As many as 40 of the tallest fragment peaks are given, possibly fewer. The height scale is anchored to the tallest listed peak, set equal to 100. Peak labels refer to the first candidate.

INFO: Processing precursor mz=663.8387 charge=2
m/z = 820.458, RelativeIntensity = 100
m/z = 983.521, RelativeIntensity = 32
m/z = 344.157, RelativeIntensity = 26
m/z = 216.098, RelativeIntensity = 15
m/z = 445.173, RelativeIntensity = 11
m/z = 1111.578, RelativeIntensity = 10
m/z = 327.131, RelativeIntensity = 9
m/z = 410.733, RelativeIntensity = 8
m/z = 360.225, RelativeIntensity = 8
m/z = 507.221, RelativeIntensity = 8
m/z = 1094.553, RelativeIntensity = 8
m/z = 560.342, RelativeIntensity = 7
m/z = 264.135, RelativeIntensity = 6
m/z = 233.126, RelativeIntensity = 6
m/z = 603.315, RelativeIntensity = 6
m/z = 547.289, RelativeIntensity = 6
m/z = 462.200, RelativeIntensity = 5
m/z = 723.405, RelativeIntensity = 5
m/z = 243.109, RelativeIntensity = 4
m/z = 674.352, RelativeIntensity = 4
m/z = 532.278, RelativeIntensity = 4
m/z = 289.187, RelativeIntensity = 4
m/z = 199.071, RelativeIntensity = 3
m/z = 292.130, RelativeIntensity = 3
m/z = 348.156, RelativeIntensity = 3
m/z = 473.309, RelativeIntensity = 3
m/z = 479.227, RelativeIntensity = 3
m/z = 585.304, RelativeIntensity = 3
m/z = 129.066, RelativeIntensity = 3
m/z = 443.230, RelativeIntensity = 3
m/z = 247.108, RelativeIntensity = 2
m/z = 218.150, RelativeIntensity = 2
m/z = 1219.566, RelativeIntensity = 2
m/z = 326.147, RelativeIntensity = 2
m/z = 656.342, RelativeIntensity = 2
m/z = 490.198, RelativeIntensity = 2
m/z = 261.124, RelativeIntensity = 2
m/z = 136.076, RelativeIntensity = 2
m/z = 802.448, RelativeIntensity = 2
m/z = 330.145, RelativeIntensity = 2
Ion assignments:
218.150	y2
289.187	y3
360.225	y4
473.309	y5
560.342	y6
723.405	y7
820.458	y8
410.733	y8++
983.521	y9
1111.578	y10
216.098	b2
344.157	b3
507.221	b4
802.448	y8-H2O
1094.553	y10-NH3
547.289	y10-H2O++
199.071	b2-NH3
326.147	b3-H2O
327.131	b3-NH3
490.198	b4-NH3
479.227	a4
243.109	NQ internal
261.124	YP internal
264.135	QY-CO internal
292.130	QY internal
330.145	PYS-H2O internal
348.156	PYS internal
532.278	PYSIA internal
603.315	PYSIAA internal
136.076	Imm-Y
Candidate sequences: {"TNQYPYSIAAAK": 0.99}
Formula: C60H91N15O19 | Theoretical neutral mass: 1325.6616 Da | Mass error: +1.0 ppm | Share of listed intensity explained: 88% | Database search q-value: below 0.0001 | Protein's organism: Ferrimicrobium acidiphilum

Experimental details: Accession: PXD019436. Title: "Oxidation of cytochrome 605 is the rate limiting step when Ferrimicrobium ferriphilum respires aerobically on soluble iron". The sample comes from Ferrimicrobium acidiphilum DSM 19497. Conditions of this sample: strain: DSM 19497; material: cells. Protein cleavage by trypsin. Instrument = Orbitrap Fusion; fragmentation = HCD.